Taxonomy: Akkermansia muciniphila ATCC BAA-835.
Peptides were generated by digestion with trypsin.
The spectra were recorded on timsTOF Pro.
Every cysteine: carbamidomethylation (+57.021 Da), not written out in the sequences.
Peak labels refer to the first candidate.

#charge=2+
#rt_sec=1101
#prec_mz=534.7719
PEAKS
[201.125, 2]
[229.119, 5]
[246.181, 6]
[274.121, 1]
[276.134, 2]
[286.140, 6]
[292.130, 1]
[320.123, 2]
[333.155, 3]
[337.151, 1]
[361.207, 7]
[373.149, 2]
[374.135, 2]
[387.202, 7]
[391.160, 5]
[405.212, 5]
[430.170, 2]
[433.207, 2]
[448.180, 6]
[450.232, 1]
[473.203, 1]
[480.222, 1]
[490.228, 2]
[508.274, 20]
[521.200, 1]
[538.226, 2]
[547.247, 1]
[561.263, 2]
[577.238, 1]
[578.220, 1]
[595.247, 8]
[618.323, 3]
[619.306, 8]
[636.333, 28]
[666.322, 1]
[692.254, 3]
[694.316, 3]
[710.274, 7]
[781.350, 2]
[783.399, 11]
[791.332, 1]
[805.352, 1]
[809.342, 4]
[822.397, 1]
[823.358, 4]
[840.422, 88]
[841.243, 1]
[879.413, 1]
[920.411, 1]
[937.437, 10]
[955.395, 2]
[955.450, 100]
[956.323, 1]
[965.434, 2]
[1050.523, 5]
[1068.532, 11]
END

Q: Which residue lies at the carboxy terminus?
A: It is lysine (K).

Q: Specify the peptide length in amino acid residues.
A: It has 9 residues.

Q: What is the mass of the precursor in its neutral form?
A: With 1.00728 as the proton mass, (m/z − 1.00728) × 2 = 1067.529 Da.

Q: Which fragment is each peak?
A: {"y2 +VK": 246.181, "y3 +D": 361.207, "y4 +F": 508.274, "y8": 955.450, "b5": 561.263, "b7 +FD": 823.358, "y5-H2O": 619.306, "y8-H2O": 937.437, "b7-H2O": 805.352, "p": 1068.532, "NGFE internal": 448.180}

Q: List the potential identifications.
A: INGFEFDVK (very likely, 90%)

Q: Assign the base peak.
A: The peak at m/z 955.450 is y8: the last 8 residues (NGFEFDVK), charge 1+.

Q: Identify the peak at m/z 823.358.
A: What appears at m/z 823.358 is b7, namely the first 7 residues (INGFEFD), charge 1+.

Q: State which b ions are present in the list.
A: b5 and b7.